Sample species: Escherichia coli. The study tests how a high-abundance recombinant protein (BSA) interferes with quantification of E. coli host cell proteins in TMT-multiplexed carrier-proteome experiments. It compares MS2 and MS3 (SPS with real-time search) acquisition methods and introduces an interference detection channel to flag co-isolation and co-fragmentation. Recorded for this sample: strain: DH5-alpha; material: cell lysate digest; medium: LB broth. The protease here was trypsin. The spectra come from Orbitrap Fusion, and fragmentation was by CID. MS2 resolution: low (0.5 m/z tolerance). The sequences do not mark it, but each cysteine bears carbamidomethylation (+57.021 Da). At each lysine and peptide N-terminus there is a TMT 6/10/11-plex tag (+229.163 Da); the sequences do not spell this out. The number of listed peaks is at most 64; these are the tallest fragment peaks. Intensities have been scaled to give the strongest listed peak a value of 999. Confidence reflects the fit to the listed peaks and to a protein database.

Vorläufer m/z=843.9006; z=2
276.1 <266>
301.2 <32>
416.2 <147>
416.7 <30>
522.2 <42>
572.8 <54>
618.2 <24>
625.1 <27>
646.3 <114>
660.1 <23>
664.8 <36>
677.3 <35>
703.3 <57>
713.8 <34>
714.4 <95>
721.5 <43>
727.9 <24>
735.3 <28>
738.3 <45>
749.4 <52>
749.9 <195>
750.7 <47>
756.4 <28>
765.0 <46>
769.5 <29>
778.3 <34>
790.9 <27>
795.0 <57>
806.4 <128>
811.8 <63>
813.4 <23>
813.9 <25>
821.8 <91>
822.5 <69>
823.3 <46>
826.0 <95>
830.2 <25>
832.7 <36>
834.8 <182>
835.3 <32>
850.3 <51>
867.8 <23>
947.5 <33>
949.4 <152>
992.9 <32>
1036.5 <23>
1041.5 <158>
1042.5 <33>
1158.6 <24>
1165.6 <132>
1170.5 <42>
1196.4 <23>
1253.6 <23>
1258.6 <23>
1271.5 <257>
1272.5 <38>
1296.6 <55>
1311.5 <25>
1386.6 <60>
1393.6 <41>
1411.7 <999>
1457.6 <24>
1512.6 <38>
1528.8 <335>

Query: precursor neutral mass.
That works out to 1685.787 Da: (m/z − 1.00728) × 2.

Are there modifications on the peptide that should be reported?
No, nothing to report.

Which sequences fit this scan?
ADTEGFVSEMDTR (confident, 99%)

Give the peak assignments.
1411.7 -> b11 | 276.1 -> y2 | 1271.5 -> y11 | 834.8 -> precursor-H2O(2+) | 1041.5 -> y9 | 949.4 -> b7 | 416.2 -> b2 | 1165.6 -> b9 | 646.3 -> b4 | 1386.6 -> y12 | 703.3 -> b5 | 1296.6 -> b10 | 850.3 -> b6 | 738.3 -> y6 | 522.2 -> y4 | 1170.5 -> y10 | 1393.6 -> b11-H2O | 1272.5 -> y11 iso1 | 1512.6 -> b12 | 1042.5 -> y9 iso1 | 301.2 -> b1 | 618.2 -> a4 | 1253.6 -> y11-H2O | 1036.5 -> b8

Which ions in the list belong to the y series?
y2, y4, y6, y9, y10, y11 and y12.